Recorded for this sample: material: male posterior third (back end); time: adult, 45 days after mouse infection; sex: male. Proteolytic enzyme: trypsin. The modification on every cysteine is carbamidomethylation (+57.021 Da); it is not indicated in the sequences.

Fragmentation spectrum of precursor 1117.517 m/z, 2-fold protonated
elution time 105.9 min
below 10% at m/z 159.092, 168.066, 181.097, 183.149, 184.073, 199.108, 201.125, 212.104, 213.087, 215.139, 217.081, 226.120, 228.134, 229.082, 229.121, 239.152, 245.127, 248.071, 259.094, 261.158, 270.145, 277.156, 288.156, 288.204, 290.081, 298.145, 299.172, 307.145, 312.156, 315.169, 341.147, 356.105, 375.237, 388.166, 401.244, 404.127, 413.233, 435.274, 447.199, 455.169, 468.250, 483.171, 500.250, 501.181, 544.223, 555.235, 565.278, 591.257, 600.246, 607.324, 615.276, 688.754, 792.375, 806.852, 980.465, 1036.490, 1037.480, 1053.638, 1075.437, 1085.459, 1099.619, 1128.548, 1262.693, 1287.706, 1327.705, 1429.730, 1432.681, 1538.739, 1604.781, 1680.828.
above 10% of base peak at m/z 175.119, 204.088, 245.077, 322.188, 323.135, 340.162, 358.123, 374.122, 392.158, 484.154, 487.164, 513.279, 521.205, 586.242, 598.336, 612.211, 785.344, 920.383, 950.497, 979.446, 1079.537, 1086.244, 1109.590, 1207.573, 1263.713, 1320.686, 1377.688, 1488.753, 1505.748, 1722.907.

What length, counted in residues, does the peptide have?
The peptide is 18 residues long.

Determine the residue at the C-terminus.
Arginine (R)

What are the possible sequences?
EPNCEVQGLQENTHYLFR
ID confidence: 0.99
Other contenders: none

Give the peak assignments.
175.119 y1, 322.188 y2, 435.274 y3, 598.336 y4, 950.497 y7, 1079.537 y8, 1207.573 y9, 1320.686 y10, 1377.688 y11, 1505.748 y12, 341.147 b3, 501.181 b4, 1488.753 y12-NH3, 323.135 b3-H2O, 483.171 b4-H2O, 484.154 b4-NH3, 612.211 b5-H2O, 199.108 a2, 299.172 int. QGL, 404.127 int. NCE, 600.246 int. PNCEV

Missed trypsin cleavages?
No missed cleavages.

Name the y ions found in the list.
y1, y2, y3, y4, y7, y8, y9, y10, y11 and y12.